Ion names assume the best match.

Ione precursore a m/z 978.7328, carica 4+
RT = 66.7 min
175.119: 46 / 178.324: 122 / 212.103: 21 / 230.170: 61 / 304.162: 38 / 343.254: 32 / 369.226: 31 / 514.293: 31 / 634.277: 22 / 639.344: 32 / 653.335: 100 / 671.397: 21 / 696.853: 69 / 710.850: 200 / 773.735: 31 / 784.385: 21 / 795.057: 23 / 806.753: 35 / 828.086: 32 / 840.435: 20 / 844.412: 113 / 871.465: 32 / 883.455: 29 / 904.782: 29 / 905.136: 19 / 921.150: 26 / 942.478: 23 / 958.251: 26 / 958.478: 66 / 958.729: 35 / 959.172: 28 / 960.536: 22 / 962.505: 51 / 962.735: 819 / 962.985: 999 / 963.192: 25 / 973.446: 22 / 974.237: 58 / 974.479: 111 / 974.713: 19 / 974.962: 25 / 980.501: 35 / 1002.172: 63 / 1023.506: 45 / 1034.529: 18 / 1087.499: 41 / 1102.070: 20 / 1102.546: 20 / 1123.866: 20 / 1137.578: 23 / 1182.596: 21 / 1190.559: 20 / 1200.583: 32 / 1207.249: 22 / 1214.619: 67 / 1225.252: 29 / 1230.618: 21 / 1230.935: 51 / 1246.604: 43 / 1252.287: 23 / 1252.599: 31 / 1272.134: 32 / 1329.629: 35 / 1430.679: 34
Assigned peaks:
ion	m/z
y1 +R	175.119
y2 +E	304.162
y5 +SNE	634.277
y7 +PL	844.412
y8 +E	973.446
y9 +N	1087.499
y10 +L	1200.583
y11 +E	1329.629
y12 +T	1430.679
y17(2+)	1102.070
y18(2+) +A	1137.578
y20(2+) +M(+15.99)A	1246.604
y27(3+)	1123.866
y29(3+) +AE	1190.559
b1 +(+229.16)-L	343.254
b4 +AEQ	671.397
b6 +AE	871.465
b7(2+) +R	514.293
b9(2+) +YD	653.335
b10(2+) +D	710.850
b17(3+)	795.057
b18(3+) +V	828.086
b20(3+) +TE	904.782
b21(3+) +L	942.478
b22(3+) +N	980.501
b23(3+) +E	1023.506
y20-64(2+)	1214.619
parent-64(4+)	962.735
parent-18(4+)	974.237
parent-17(4+)	974.479
tag ion	230.170
parent-64(4+) isotope	962.985
Assignment: (+229.16)-LAEQAERYDDM(+15.99)AAAMK(+229.16)NVTELNEPLSNEER
How sure: 0.90
Lower-ranked matches: (+229.16)-LAEQAERYDDMAAAM(+15.99)K(+229.16)NVTELNEPLSNEER [0.10]
PTMs: a TMT 6/10/11-plex tag on the N-terminus, oxidation on M11 and a TMT 6/10/11-plex tag on K16; Formula: C158[13C]8H269N43[15N]2O59S2; Calculated monoisotopic mass: 3910.9083 Da; Precursor mass error: -1.6 ppm; Explained intensity: 75%; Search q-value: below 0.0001; Protein's organism: Homo sapiens; Residues the ladder does not order: A2-E3, A5-E6, Y8-D9, M11-A12, A14-N17, P24-L25, S26-E28

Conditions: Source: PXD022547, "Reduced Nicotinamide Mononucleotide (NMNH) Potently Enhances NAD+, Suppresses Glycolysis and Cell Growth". The sample was obtained from Homo sapiens. Proteins extracted in 8 M urea, reduced, alkylated, trypsin digested 14 h, TMT sixplex labelled, pooled, desalted, HPLC fractionated; nano-LC-MS/MS on Orbitrap Fusion Lumos in data-dependent acquisition. Sample conditions: material: cultured cells. The digesting enzyme was trypsin. Instrument: Orbitrap Fusion Lumos (fragmentation by HCD).